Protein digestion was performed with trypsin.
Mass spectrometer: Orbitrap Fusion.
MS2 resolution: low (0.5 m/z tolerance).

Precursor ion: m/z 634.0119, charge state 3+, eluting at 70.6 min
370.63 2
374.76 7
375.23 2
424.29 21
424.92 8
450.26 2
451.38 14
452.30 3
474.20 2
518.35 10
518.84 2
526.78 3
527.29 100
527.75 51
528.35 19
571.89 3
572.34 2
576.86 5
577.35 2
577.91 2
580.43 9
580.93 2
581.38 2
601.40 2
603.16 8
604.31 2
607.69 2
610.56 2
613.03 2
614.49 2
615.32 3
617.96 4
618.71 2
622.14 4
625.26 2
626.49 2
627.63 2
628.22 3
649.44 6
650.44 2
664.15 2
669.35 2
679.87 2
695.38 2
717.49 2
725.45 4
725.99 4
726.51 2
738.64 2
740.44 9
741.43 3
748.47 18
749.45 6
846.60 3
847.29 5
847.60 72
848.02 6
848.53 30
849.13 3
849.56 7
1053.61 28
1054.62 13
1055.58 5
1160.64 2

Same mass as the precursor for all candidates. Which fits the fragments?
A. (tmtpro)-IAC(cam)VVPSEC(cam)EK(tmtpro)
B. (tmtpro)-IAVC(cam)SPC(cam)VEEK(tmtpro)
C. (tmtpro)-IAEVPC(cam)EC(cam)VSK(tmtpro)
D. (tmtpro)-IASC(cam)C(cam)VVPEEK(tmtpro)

A, peptide (tmtpro)-IAC(cam)VVPSEC(cam)EK(tmtpro). b and y ions matched to peaks: 12 for A, 5 for B, 4 for C and 4 for D.

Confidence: 0.99
Explained peaks: y6^2 (527.29), b5 (847.60), y6 (1053.61), b5^2 (424.29), b4 (748.47), y1 (451.38), y6 13C (1054.62), y6-18^2 (518.35), y2 (580.43), y3 (740.44), b3 (649.44), b4 13C (749.45), y7^2 (576.86), b10^2 (725.45), b8-18^2 (571.89), y3 13C (741.43), y1 13C (452.30), b8^2 (580.93), b3 13C (650.44), b8 (1160.64)